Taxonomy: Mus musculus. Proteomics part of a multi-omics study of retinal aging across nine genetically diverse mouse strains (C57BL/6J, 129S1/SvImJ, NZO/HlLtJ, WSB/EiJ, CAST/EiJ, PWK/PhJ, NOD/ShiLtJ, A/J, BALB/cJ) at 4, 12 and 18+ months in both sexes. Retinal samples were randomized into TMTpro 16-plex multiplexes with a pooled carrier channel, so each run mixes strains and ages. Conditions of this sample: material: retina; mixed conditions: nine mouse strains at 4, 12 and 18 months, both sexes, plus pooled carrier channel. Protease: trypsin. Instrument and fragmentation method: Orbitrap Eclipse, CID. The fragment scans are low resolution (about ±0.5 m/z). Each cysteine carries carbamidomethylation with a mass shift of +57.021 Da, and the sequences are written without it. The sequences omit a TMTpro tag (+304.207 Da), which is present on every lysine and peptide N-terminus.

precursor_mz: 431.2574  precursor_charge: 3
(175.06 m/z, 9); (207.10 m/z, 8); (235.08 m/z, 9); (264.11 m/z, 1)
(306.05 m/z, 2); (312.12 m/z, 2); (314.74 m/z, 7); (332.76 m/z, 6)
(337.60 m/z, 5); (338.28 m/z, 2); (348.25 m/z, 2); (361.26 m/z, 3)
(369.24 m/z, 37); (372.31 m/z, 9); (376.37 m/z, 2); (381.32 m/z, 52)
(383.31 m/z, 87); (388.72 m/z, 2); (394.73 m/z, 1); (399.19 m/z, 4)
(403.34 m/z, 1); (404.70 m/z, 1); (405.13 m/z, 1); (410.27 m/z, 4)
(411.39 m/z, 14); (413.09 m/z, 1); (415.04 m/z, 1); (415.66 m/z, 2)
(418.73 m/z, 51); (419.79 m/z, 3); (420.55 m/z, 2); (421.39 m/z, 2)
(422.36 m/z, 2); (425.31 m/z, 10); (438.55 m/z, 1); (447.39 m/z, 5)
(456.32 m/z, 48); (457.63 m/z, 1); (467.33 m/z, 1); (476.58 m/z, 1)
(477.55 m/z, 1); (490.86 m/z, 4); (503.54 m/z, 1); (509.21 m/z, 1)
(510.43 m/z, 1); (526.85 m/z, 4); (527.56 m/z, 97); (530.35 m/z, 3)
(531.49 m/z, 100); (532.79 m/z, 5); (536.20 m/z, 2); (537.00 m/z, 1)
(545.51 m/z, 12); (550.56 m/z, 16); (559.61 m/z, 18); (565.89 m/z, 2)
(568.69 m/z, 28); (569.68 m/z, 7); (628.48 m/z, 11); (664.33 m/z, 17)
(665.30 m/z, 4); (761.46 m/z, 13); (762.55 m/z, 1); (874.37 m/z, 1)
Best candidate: LIPHAGSHR
P(correct): 99%
PTMs: only the fixed ones | Elemental formula: C51[13C]7H95N17[15N]2O14 | Theoretical neutral mass: 1290.7481 Da | Error: +1.7 ppm | Cleavages seen: 7 of 8 | Observed mass: 1290.750 Da | Order not shown by the fragments: L1-I2
Assigned peaks: y1 at 175.06; y6^2 at 332.76; y7-18^2 at 372.31; y7^2 at 381.32; b4^2 at 383.31; y3 at 399.19; b5^2 at 418.73; prec-18^3 at 425.31; b6^2 at 447.39; y4 at 456.32; b7^2 at 490.86; y5 at 527.56; b2 at 531.49; b8-18^2 at 550.56; b8^2 at 559.61; b3 at 628.48; y6 at 664.33; y6+i at 665.30; y7 at 761.46; y7+i at 762.55